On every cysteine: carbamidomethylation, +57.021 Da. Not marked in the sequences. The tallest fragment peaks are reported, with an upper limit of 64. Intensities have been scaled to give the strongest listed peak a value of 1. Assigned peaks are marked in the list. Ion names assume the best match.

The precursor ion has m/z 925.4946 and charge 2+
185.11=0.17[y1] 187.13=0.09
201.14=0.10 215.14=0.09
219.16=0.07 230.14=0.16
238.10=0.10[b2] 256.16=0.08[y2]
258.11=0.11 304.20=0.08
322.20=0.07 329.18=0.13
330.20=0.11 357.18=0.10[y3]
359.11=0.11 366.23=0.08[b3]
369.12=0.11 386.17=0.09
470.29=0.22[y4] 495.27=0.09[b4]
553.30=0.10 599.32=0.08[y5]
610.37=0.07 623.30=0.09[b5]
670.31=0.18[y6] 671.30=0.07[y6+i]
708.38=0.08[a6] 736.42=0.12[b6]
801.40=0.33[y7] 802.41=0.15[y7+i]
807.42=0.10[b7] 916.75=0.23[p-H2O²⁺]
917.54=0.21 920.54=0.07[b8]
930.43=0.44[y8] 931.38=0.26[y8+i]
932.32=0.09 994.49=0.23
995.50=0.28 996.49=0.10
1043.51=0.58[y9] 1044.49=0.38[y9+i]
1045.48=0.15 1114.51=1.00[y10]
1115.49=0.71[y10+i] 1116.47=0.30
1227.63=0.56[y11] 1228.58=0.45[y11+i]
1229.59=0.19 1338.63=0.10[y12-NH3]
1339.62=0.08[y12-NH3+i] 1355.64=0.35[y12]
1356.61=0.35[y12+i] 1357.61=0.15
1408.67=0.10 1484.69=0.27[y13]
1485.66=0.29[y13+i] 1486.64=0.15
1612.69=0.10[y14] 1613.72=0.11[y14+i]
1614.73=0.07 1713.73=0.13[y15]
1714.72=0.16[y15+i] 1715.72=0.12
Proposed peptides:
- K[+8.0142]TQEQLALEMAELTAR[+10.0083], 99%
Theoretical neutral mass: 1848.9734 Da
Taxon: Homo sapiens

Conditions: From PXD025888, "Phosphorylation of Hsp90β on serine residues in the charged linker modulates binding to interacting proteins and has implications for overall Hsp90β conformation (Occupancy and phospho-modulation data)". Organism(s): Homo sapiens. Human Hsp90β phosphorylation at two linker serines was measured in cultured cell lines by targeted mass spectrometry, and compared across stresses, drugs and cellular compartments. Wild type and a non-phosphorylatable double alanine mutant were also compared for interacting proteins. MS used: Orbitrap Fusion. Fragment m/z values are accurate only to about 0.5.